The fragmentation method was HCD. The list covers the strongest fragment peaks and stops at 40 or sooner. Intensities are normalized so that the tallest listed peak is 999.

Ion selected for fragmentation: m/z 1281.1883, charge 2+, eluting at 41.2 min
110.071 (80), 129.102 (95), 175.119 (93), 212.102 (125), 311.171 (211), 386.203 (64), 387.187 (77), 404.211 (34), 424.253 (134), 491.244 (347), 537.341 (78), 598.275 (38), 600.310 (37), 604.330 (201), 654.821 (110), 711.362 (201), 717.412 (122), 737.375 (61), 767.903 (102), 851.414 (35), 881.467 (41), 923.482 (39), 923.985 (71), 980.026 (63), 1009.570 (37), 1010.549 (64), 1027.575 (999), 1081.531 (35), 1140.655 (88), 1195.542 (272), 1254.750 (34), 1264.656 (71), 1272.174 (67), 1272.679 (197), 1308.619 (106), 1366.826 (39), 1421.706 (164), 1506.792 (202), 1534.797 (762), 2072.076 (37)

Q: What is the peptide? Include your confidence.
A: RENISHNTQDILIPNVLLSQEK
Assignment confidence: near certain, 99%

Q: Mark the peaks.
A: 1027.575 [y9], 1534.797 [b13], 491.244 [y4], 1195.542 [b10], 311.171 [internal-PNV], 1506.792 [a13], 604.330 [y5], 711.362 [b12²⁺], 1272.679 [precursor-NH3²⁺], 1421.706 [b12], 424.253 [internal-IPNV], 212.102 [internal-PN], 717.412 [y6], 654.821 [b11²⁺], 1308.619 [b11], 767.903 [b13²⁺], 129.102 [y1-H2O], 1140.655 [y10], 110.071 [imm. H], 537.341 [internal-PNVLL], 387.187 [y3-NH3], 1272.174 [precursor-H2O²⁺], 1010.549 [y9-NH3], 386.203 [y3-H2O], 737.375 [b6], 1366.826 [y12], 1009.570 [y9-H2O], 600.310 [b5], 851.414 [b7], 404.211 [y3]

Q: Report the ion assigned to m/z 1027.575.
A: The signal at m/z 1027.575 corresponds to y9, namely the last 9 residues (PNVLLSQEK), charge 1+.

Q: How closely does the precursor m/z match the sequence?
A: Computed m/z 1281.1877, giving +0.4 ppm error.

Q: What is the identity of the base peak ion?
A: It is y9 at m/z 1027.575: the last 9 residues (PNVLLSQEK), charge 1+.